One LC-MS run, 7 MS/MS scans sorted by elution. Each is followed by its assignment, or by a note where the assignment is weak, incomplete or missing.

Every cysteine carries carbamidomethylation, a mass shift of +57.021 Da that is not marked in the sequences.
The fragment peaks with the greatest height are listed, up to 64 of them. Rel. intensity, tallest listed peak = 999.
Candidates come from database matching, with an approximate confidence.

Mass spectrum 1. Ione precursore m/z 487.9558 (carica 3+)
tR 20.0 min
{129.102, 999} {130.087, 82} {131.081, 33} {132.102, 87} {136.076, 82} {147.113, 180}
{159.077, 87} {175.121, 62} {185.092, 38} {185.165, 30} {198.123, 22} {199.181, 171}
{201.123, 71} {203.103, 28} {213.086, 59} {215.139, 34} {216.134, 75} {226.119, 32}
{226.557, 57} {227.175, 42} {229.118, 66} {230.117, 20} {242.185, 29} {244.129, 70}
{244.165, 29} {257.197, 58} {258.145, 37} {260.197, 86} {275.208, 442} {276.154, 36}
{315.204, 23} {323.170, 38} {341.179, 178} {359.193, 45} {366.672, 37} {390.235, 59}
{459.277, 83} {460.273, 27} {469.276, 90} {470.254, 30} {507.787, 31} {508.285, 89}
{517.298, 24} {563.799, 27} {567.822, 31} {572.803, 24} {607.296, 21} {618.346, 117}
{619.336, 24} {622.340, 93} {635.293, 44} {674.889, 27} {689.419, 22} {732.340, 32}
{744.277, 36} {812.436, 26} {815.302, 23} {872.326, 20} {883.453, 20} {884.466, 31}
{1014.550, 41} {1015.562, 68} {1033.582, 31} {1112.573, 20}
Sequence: IITTTDKATELKK
Posterior probability: 0.99
Precursor mass error: +0.4 ppm; Backbone bonds with an ion: 7 of 12; Protein: DNA repair protein RecN (Ferpe_1128, H9UCI6); Species: Fervidobacterium pennivorans; Neutral mass: 1460.846 Da; Residues the ladder does not order: T5-K7, A8-L11
Peak annotations:
129.102  y1-H2O
130.087  y1-NH3
147.113  y1
199.181  a2
227.175  b2
257.197  y2-H2O
275.208  y2
517.298  y9++
567.822  y10++
618.346  y11++
674.889  y12++
689.419  y6
1033.582  y9

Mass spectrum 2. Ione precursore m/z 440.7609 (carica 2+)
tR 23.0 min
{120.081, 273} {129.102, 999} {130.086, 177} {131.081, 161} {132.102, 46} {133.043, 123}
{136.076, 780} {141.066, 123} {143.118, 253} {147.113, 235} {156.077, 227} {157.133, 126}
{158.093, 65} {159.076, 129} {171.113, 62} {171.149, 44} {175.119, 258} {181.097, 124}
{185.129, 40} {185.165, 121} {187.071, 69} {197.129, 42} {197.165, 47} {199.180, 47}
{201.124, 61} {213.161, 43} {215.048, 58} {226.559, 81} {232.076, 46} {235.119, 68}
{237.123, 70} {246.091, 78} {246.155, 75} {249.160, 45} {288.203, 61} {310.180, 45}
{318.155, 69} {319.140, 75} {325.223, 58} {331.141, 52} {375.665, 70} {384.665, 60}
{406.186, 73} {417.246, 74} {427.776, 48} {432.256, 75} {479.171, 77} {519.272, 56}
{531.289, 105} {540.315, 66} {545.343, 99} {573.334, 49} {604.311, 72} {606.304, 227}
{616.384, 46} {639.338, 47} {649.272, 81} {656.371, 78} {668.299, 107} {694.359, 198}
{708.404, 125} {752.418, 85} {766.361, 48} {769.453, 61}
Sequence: KLESLYK
Posterior probability: 0.80
Lower-ranked matches: KIESLYK (0.10)
Neutral mass: 879.507 Da
Peak annotations (first sequence):
129.102  y1-H2O
130.086  y1-NH3
136.076  immonium Y
147.113  y1
310.180  y2
639.338  y5
752.418  y6

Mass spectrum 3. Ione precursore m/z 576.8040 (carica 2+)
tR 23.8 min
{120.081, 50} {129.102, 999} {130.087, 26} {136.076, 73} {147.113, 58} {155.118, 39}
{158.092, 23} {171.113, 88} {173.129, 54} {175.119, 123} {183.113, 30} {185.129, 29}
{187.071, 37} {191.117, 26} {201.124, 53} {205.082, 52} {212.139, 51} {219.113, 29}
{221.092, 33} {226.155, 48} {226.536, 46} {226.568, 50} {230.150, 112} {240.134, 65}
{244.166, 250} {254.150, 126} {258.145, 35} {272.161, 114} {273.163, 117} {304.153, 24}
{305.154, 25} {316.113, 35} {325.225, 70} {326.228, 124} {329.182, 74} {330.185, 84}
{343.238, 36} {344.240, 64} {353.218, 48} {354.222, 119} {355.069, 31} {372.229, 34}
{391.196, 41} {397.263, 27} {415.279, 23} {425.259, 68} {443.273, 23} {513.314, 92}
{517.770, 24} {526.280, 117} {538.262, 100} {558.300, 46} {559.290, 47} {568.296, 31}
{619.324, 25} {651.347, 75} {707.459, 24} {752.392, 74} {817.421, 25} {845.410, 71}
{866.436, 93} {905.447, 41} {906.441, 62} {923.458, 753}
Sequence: TKGNTIFSER
Posterior probability: 0.99
Precursor mass error: -0.0 ppm; Backbone bonds with an ion: 8 of 9; Protein: Outer membrane protein/protective antigen OMA87 (Ferpe_1009, H9UC75); Species: Fervidobacterium pennivorans; Neutral mass: 1151.593 Da; Residues the ladder does not order: S8-E9
Peak annotations:
120.081  immonium F
158.092  y1-NH3
175.119  y1
212.139  b2-H2O
230.150  b2
329.182  NTI internal
391.196  y3
517.770  y9-NH3++
526.280  y9++
538.262  y4
568.296  parent-NH3++
651.347  y5
752.392  y6
866.436  y7
905.447  y8-H2O
923.458  y8

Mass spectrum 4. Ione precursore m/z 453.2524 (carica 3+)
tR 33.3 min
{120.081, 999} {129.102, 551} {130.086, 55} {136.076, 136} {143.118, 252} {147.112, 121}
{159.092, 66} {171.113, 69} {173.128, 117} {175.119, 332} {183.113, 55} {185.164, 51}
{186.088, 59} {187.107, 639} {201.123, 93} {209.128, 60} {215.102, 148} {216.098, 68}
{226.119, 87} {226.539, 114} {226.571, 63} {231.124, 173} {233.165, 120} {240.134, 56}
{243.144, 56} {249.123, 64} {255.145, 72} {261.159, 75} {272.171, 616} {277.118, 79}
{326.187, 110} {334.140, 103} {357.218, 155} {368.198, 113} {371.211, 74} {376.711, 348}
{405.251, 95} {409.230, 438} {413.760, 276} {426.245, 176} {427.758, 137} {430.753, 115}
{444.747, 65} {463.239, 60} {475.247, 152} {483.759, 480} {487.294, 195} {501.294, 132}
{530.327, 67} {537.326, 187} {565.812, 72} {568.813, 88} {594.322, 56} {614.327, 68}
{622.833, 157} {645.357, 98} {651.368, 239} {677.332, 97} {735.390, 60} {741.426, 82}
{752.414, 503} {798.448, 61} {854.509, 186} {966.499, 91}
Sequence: INEVSREELIR
Posterior probability: 0.90
Precursor mass error: -0.6 ppm; Backbone bonds with an ion: 5 of 10; Protein: Monosaccharide ABC transporter ATP-binding protein, CUT2 family (Ferpe_0156, H9U9W6); Species: Fervidobacterium pennivorans; Neutral mass: 1356.735 Da; Residues the ladder does not order: V4-E7, E8-I10
Peak annotations:
175.119  y1
501.294  y8++
530.327  y4
565.812  y9++
622.833  y10++
798.448  y6-NH3

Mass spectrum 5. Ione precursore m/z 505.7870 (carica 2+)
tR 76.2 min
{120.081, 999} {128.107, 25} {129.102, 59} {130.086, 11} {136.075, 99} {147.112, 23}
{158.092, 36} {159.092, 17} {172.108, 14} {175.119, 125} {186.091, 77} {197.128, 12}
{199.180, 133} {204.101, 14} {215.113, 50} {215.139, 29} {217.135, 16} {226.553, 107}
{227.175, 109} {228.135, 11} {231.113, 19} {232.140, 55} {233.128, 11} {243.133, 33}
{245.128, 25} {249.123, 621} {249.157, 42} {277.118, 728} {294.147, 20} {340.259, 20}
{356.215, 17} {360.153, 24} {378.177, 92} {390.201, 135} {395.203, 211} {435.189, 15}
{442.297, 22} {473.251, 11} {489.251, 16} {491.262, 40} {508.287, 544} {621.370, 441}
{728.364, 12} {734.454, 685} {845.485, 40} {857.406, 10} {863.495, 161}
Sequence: FELIIYGR
Posterior probability: 0.99
Precursor mass error: -0.2 ppm; Backbone bonds with an ion: 7 of 7; Protein: Lysine--tRNA ligase (lysS, H9UDF1); Species: Fervidobacterium pennivorans; Neutral mass: 1009.559 Da; Residues the ladder does not order: none
Peak annotations:
120.081  immonium F
136.075  immonium Y
158.092  y1-NH3
175.119  y1
199.180  LI-CO internal
215.113  y2-NH3
215.139  EL-CO internal
227.175  LI internal
232.140  y2
243.133  EL internal
249.123  a2
277.118  b2
340.259  LII internal
356.215  ELI internal
378.177  y3-NH3
390.201  b3
395.203  y3
491.262  y4-NH3
508.287  y4
621.370  y5
734.454  y6
845.485  y7-H2O
863.495  y7

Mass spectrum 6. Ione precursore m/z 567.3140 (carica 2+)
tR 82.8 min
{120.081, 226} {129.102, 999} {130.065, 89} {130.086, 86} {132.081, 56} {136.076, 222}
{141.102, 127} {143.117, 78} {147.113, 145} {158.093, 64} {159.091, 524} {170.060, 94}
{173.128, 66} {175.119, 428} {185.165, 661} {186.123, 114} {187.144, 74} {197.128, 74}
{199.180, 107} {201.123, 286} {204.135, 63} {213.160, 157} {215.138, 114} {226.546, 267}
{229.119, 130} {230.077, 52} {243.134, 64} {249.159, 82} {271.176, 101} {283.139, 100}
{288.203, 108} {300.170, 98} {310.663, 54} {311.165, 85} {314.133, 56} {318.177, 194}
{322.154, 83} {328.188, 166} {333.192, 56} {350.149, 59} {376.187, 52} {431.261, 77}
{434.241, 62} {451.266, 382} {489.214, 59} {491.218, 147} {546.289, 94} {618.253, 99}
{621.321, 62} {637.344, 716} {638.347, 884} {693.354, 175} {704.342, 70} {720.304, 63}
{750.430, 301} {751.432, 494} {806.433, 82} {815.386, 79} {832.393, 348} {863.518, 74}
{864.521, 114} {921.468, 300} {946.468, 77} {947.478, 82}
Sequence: VIDIFDINGK
Posterior probability: 0.99
Precursor mass error: +0.5 ppm; Backbone bonds with an ion: 8 of 9; Protein: Phenylalanine--tRNA ligase beta subunit (pheT, H9UCZ5); Species: Fervidobacterium pennivorans; Neutral mass: 1132.613 Da; Residues the ladder does not order: V1-I2
Peak annotations:
120.081  immonium F
129.102  y1-H2O
130.086  y1-NH3
147.113  y1
185.165  a2
186.123  y2-H2O
204.135  y2
213.160  b2
318.177  y3
328.188  b3
376.187  DIF internal
431.261  y4
546.289  y5
693.354  y6
806.433  y7
921.468  y8

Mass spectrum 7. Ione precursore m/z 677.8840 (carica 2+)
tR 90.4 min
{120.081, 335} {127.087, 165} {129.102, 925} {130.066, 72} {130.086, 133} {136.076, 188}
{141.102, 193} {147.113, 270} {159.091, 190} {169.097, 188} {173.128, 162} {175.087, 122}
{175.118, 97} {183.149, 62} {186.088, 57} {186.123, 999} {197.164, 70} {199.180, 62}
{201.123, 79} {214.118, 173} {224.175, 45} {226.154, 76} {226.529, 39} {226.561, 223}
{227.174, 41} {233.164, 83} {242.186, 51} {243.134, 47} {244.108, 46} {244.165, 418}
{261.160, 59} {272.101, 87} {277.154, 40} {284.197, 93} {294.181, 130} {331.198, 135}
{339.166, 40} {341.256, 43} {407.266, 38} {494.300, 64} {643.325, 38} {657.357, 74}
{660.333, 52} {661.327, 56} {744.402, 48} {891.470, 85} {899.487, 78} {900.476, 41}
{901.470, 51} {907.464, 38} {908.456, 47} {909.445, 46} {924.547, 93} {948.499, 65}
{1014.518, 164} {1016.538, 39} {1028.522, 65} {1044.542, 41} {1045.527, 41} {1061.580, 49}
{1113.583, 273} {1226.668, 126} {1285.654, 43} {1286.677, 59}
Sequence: KLVDELYSLFK
Posterior probability: 0.99
Precursor mass error: -0.7 ppm; Backbone bonds with an ion: 9 of 10; Protein: Zn-dependent peptidase (Ferpe_0192, H9UA00); Species: Fervidobacterium pennivorans; Neutral mass: 1353.753 Da; Residues the ladder does not order: E5-L6
Peak annotations:
120.081  immonium F
129.102  y1-H2O
130.086  y1-NH3
136.076  immonium Y
147.113  y1
224.175  b2-H2O
242.186  b2
277.154  y2-NH3
294.181  y2
341.256  b3
407.266  y3
494.300  y4
657.357  y5
899.487  y7
948.499  b8
1014.518  y8
1061.580  b9
1113.583  y9
1226.668  y10

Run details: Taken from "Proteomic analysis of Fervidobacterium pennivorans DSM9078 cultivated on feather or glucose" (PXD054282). Species sampled: Fervidobacterium pennivorans DSM 9078. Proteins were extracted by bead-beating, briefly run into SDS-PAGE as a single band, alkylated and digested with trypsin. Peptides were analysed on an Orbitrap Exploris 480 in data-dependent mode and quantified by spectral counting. Conditions of this sample: strain: DSM 9078; genome: CP003260. Protein cleavage by trypsin. The mass spectrometer was Orbitrap Exploris 480.